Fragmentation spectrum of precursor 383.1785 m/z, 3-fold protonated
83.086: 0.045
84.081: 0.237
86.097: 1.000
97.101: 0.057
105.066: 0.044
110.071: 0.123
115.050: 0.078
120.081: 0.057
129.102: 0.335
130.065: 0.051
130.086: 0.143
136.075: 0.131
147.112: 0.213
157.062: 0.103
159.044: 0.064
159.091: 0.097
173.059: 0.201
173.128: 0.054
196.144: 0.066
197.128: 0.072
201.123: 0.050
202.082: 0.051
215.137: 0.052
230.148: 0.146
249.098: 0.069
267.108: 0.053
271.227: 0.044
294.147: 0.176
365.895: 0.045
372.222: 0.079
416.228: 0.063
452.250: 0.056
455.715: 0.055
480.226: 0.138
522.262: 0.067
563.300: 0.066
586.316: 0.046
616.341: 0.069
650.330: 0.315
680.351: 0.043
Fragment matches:
- 147.112: y1 +K
- 294.147: y2 +M(ox)
- 480.226: y3 +W
- 202.082: b2 +SN
- 129.102: y1-H2O
- 130.086: y1-NH3
- 230.148: y2-CH4SO
- 416.228: y3-CH4SO
- 616.341: y5-CH4SO
- 84.081: imm K-NH3
- 110.071: imm H
- 159.091: imm W
Possible peptides:
* SNEHTVWM(ox)K (0.99)
Calculated mass: 1146.5128 Da; Error: +0.8 ppm; Cleavages seen: 4 of 8; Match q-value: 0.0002; Protein: DUF3347 domain-containing protein (SAMN05444388_103170, A0A1M5KQ10); Stretches of unproven order: S1-N2, E3-V6

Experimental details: Sample species: Flavobacterium johnsoniae. Experimental condition: strain: CJ1827 (streptomycin-resistant derivative of ATCC 17061); material: cell lysate; medium: Casitone Yeast Extract (CYE); extract: anti-GFP co-immunoprecipitation after DSSO cross-linking. The digest was prepared with trypsin. The measurements were made on Q Exactive Plus. These are deconvoluted peaks, so an ion of higher charge, the precursor included, can appear at its 1+ m/z.